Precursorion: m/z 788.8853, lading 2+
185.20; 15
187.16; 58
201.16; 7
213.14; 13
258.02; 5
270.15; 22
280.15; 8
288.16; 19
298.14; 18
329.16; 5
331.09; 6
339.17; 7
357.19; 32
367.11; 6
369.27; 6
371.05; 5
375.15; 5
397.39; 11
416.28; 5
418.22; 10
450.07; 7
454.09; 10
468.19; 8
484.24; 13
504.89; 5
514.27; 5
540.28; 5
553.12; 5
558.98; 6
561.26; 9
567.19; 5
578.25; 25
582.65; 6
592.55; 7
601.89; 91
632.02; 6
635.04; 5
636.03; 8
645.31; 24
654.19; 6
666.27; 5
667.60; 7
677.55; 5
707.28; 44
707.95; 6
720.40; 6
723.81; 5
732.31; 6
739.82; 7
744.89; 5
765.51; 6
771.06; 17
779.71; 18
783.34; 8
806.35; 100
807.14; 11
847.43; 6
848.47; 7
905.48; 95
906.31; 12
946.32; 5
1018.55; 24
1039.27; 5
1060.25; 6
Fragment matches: b2 187.16 | b3-H2O 270.15 | b3 288.16 | b4-H2O 357.19 | b4 375.15 | y4 418.22 | y5-NH3 561.26 | y5 578.25 | y11(2+) 601.89 | y12(2+) 645.31 | y6 707.28 | precursor-H2O(2+) 779.71 | y7 806.35 | y8 905.48 | y8+i 906.31 | y9 1018.55
Rank 1: SVTSPSLVVEC(cam)GGER - near certain
Molecular formula: C64H109N19O25S; Explained intensity: 63%; Bond coverage: 9 of 14; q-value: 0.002; Protein's organism: Mus musculus; Peptide ends: one end was not made by the enzyme; Residues the ladder does not order: S1-V2, P5-S6, G12-R15

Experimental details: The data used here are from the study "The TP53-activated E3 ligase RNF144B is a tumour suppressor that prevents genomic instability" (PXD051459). Taxon: Mus musculus. The sample: material: oncogene-expressing (E1A, HRas G12V) mouse embryonic fibroblasts; genotype: control shRNA (Renilla); medium: DMEM with 10% FBS. Peptides were generated by digestion with trypsin. Instrument used: Orbitrap Eclipse. Fragmentation used: HCD. Low-resolution MS/MS; allow 0.5 m/z on fragment masses.